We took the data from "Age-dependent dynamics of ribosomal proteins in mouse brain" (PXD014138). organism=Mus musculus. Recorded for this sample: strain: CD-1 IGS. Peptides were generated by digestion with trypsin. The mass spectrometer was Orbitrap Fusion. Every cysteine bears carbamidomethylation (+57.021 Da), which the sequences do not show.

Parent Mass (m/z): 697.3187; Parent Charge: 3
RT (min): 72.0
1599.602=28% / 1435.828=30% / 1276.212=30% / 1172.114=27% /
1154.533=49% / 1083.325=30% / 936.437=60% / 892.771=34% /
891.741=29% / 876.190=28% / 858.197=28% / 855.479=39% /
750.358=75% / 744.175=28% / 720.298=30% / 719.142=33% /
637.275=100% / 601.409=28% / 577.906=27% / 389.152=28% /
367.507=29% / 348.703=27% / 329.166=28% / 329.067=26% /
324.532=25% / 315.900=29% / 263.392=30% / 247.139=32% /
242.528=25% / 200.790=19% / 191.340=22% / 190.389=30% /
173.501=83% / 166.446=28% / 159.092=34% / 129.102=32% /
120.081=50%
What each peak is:
m/z 637.28: y5
m/z 750.36: y6 +L
m/z 936.44: y7 +W
m/z 720.30: b6
m/z 120.08: immonium F
m/z 159.09: immonium W
Best hit: RGDDFETVSFWLSNTCR
How sure: 0.90
PTMs: only the fixed ones | Elemental formula: C90H132N26O30S | Calculated monoisotopic mass: 2088.9323 Da | Error: +0.9 ppm | Protein match: Unconventional myosin-Va (Myo5a, Q99104) | Protein positions: 1545-1561